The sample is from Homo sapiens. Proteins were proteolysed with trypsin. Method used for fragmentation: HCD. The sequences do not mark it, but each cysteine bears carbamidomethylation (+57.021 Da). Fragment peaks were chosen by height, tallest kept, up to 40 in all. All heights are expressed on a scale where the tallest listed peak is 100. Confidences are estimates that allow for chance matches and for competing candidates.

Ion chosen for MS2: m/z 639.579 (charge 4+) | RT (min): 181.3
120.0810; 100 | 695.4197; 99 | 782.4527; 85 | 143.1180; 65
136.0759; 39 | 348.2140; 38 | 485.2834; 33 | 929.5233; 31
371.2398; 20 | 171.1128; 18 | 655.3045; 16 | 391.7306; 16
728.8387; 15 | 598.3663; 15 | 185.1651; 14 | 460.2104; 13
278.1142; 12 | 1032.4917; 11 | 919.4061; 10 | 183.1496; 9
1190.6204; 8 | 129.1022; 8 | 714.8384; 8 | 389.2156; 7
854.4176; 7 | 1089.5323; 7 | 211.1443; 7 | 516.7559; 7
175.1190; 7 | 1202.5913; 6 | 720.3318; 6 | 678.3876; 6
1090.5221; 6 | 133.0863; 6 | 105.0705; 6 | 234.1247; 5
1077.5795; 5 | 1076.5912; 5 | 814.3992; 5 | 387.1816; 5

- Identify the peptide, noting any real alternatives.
    GLPYKATENDIYNFFSPLNPVR	near certain

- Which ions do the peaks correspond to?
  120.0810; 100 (imm. F) | 695.4197; 99 (y6+) | 782.4527; 85 (y7+) | 143.1180; 65 (a2+)
136.0759; 39 (imm. Y) | 348.2140; 38 (y6++) | 485.2834; 33 (y4+) | 929.5233; 31 (y8+)
371.2398; 20 (y3+) | 171.1128; 18 (b2+) | 655.3045; 16 (unassigned) | 391.7306; 16 (y7++)
728.8387; 15 (unassigned) | 598.3663; 15 (y5+) | 185.1651; 14 (unassigned) | 460.2104; 13 (unassigned)
278.1142; 12 (int YN) | 1032.4917; 11 (unassigned) | 919.4061; 10 (unassigned) | 183.1496; 9 (int LP-CO)
1190.6204; 8 (y10+) | 129.1022; 8 (unassigned) | 714.8384; 8 (unassigned) | 389.2156; 7 (int PYK)
854.4176; 7 (unassigned) | 1089.5323; 7 (b10+) | 211.1443; 7 (int LP) | 516.7559; 7 (unassigned)
175.1190; 7 (y1+) | 1202.5913; 6 (unassigned) | 720.3318; 6 (unassigned) | 678.3876; 6 (y6-NH3+)
1090.5221; 6 (unassigned) | 133.0863; 6 (unassigned) | 105.0705; 6 (unassigned) | 234.1247; 5 (unassigned)
1077.5795; 5 (unassigned) | 1076.5912; 5 (y9+) | 814.3992; 5 (unassigned) | 387.1816; 5 (unassigned)